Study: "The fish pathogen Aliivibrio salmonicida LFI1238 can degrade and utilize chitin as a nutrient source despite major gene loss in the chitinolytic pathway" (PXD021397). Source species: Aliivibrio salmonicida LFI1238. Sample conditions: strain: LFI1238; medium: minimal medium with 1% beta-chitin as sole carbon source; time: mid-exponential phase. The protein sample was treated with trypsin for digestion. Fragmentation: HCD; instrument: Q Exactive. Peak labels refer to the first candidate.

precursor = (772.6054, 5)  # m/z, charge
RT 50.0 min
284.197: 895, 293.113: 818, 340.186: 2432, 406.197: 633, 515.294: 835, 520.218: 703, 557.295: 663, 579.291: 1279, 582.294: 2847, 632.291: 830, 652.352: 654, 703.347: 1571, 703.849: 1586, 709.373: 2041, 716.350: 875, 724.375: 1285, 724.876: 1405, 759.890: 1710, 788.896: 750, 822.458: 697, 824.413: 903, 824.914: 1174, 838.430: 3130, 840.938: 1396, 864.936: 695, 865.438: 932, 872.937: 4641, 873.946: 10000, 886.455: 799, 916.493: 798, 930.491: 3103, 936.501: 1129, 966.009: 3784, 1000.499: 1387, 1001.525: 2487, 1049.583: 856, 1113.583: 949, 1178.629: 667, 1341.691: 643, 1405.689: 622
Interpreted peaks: 284.197 is b3+, 293.113 is internal YE, 340.186 is internal LPE, 406.197 is internal EIY, 515.294 is y5-CH4SO+, 557.295 is y10++, 579.291 is y5+, 582.294 is y15+++, 632.291 is internal PEIYE, 652.352 is y6-CH4SO+, 703.347 is y12++, 703.849 is y12++ isotope, 709.373 is y7-CH4SO+, 716.350 is y6+, 724.375 is b14++, 724.876 is b14++ isotope, 759.890 is y13++, 822.458 is y8-CH4SO+, 824.413 is y14++, 824.914 is y14++ isotope, 838.430 is b16++, 840.938 is y15-CH4SO++, 864.936 is b17-H2O++, 865.438 is b17-NH3++, 872.937 is y15++, 873.946 is b17++, 886.455 is y8+, 930.491 is b18++, 936.501 is y9-CH4SO+, 966.009 is b19++, 1000.499 is y9+, 1001.525 is b20++, 1049.583 is y10-CH4SO+, 1113.583 is y10+, 1178.629 is b12-H2O+, 1341.691 is y12-CH4SO+, 1405.689 is y12+
ID: GLIVNAGHGLTYHNVEAIAALPEIYELNIGHSIM[Oxidation]GR
How sure: 90%
Formula: C172H272N48O51S | Calculated mass: 3857.9887 Da | Backbone bonds with an ion: 16 of 35 | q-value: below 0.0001 | From protein: Pyridoxine 5'-phosphate synthase (pdxJ, B6EKM6) | Taxon: Aliivibrio salmonicida | Precursor neutral mass: 3857.991 Da | Order not fixed by the main ion series: G1-I3, V4-N14, V15-E16, Y25-E26, I29-G30, S32-R36